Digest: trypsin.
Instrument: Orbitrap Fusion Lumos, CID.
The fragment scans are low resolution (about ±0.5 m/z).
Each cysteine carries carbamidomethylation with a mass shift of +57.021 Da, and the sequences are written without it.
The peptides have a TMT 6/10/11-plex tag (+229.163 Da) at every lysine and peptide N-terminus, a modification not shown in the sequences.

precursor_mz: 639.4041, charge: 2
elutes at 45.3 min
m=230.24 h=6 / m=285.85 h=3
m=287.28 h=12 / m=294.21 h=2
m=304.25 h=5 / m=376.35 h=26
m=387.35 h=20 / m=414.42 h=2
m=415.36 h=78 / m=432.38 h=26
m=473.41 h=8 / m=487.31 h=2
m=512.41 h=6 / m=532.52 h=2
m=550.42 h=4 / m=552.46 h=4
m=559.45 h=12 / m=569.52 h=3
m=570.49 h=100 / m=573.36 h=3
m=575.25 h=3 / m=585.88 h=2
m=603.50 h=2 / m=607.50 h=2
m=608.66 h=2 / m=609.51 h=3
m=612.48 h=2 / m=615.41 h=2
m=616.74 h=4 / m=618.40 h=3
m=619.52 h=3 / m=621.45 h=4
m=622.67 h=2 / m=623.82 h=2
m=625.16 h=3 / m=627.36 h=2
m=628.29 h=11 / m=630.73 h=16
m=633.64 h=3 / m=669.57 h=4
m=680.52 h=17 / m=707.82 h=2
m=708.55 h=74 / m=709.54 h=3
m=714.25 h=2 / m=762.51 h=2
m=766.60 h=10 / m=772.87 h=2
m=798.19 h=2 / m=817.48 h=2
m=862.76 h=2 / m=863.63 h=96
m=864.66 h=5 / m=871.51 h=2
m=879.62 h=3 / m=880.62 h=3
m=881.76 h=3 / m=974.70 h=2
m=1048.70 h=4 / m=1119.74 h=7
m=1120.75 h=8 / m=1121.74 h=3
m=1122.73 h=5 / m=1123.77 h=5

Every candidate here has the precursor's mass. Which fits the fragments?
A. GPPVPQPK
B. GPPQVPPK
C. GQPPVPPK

Choice C (GQPPVPPK).

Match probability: 0.99
Matched peaks: 287.28 [b1] | 376.35 [y1] | 387.35 [a2] | 415.36 [b2] | 432.38 [y6++] | 473.41 [y2] | 512.41 [b3] | 552.46 [y3-H2O] | 570.49 [y3] | 609.51 [b4] | 630.73 [parent-H2O++] | 669.57 [y4] | 680.52 [a5] | 708.55 [b5] | 709.54 [b5 isotope] | 766.60 [y5] | 863.63 [y6] | 864.66 [y6 isotope] | 974.70 [y7-NH3]